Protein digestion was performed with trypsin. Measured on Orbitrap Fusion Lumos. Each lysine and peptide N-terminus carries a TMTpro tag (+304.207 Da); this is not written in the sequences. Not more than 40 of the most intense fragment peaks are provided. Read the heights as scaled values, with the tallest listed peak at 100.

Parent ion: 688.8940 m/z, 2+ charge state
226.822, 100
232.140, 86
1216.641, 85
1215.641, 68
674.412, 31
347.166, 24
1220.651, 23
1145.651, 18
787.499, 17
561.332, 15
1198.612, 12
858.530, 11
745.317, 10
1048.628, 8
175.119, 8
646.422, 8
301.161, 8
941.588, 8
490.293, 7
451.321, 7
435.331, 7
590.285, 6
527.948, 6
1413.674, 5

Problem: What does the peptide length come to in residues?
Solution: Length: 11 residues.

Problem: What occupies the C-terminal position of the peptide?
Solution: Residue: arginine (R).

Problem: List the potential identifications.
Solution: GQAIIATADGR - 99%

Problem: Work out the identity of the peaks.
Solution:
* 175.119 = y1
* 232.140 = y2
* 347.166 = y3
* 490.293 = b2
* 561.332 = b3
* 590.285 = y6
* 646.422 = a4
* 674.412 = b4
* 787.499 = b5
* 858.530 = b6
* 941.588 = b7-H2O
* 1145.651 = b9

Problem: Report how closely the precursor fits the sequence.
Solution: theoretical_mz=688.8945; error=-0.7 ppm.

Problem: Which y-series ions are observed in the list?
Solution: y1, y2, y3 and y6.

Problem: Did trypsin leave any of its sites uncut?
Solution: Zero.

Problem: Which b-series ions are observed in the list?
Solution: b2, b3, b4, b5, b6 and b9.